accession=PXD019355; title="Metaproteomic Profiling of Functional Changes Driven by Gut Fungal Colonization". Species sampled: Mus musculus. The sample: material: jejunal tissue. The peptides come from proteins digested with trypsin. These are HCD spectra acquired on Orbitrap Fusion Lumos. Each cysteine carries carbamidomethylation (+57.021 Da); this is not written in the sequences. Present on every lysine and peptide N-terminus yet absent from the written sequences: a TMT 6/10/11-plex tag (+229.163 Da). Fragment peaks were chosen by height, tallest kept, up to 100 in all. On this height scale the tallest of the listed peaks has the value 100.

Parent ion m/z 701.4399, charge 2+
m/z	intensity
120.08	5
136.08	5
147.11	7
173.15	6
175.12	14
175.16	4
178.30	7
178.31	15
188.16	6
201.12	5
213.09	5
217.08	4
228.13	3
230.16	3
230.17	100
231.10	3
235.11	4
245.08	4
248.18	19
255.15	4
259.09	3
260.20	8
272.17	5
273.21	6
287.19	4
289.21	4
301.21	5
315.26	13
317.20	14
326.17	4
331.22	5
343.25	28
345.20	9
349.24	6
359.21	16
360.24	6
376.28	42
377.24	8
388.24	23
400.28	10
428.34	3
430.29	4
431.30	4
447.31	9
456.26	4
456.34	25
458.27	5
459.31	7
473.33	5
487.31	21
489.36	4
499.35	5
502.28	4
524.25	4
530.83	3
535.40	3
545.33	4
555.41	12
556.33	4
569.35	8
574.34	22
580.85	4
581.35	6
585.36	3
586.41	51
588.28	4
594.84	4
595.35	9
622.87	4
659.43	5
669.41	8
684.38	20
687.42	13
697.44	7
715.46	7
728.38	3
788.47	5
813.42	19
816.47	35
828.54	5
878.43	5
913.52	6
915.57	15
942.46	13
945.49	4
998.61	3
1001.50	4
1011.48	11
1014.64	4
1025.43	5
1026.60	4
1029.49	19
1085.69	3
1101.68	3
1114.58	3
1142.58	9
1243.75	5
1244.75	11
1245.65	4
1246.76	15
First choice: SAVSLEPIK - very strong, 99%
Mods: only the fixed ones
Molecular formula: C58[13C]8H114N12[15N]2O18
Calculated monoisotopic mass: 1400.8645 Da
Cleavages seen: 8 of 8
Source protein: Serine-threonine kinase receptor-associated protein (Strap, Q9Z1Z2)
Location: 210-218
Precursor neutral mass: 1400.865 Da
Cleavage: one end was not made by the enzyme
Order not fixed by the main ion series: none
Interpreted peaks:
376.28 y1+
489.36 y2+
586.41 y3+
715.46 y4+
828.54 y5+
915.57 y6+
1014.64 y7+
317.20 b1+
388.24 b2+
487.31 b3+
574.34 b4+
687.42 b5+
816.47 b6+
913.52 b7+
1026.60 b8+
697.44 y4-H2O+
556.33 b4-H2O+
669.41 b5-H2O+
289.21 a1+
360.24 a2+
459.31 a3+
659.43 a5+
788.47 a6+
998.61 a8+
230.17 whole tag